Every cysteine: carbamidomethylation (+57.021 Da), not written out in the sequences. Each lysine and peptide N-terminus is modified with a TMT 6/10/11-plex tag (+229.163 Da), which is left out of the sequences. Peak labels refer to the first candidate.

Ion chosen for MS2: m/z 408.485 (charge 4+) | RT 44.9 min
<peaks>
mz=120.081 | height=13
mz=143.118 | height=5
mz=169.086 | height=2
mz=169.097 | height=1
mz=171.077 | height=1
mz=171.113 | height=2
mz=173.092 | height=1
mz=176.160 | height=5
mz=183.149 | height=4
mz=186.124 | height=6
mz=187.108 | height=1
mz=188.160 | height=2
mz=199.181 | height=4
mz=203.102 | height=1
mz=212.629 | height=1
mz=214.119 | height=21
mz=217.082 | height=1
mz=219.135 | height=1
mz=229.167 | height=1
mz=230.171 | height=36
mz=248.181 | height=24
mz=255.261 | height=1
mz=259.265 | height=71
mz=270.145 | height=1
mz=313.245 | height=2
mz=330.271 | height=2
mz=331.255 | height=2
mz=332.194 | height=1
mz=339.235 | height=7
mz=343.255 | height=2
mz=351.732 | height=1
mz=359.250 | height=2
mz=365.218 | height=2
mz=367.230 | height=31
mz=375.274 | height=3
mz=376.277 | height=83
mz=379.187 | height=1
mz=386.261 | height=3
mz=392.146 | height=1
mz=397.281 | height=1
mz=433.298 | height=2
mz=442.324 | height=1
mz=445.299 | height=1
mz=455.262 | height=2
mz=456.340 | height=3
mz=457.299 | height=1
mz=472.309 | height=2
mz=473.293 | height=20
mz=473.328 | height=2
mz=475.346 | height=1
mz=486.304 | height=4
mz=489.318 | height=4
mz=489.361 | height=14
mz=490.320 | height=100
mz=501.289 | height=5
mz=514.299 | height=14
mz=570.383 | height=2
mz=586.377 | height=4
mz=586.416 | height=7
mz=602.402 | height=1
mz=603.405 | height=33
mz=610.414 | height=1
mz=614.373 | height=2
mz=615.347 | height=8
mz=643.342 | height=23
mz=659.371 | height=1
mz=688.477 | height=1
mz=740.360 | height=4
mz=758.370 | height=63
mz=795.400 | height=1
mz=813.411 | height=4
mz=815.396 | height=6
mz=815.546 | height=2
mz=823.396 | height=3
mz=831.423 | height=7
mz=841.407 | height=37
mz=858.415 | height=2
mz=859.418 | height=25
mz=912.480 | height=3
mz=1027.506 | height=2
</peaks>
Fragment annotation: 376.277 y1 +K | 489.361 y2 +I | 586.416 y3 +P | 367.230 b1 +H | 514.299 b2 +F | 643.342 b3 +E | 758.370 b4 +D | 859.418 b5 +T | 359.250 y1-NH3 | 740.360 b4-H2O | 841.407 b5-H2O | 1027.506 b7-H2O | 339.235 a1 | 486.304 a2 | 615.347 a3 | 831.423 a5 | 169.097 int(VS-H2O) | 187.108 int(VS) | 217.082 int(DT) | 392.146 int(FED) | 120.081 immonium F | 230.171 cleaved tag
What it could be: {"HFEDTVSPIK": "secure"}
PTMs: only the fixed ones | Elemental formula: C69[13C]8H121N15[15N]2O21 | Intensity explained: 50% | Bond coverage: 8 of 9 | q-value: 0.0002 | Protein: Uncharacterized protein YurQ (yurQ, O32158) | Residues: 72-81 | Order not shown by the fragments: V6-S7

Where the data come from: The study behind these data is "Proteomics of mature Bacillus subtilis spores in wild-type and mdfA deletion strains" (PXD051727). The biological material was derived from Bacillus subtilis PY79. The sample: strain: PY79; material: mature spores; extract: high pH reversed-phase peptide fraction; fraction: 4. Protease used: trypsin. Data acquired on Orbitrap Fusion.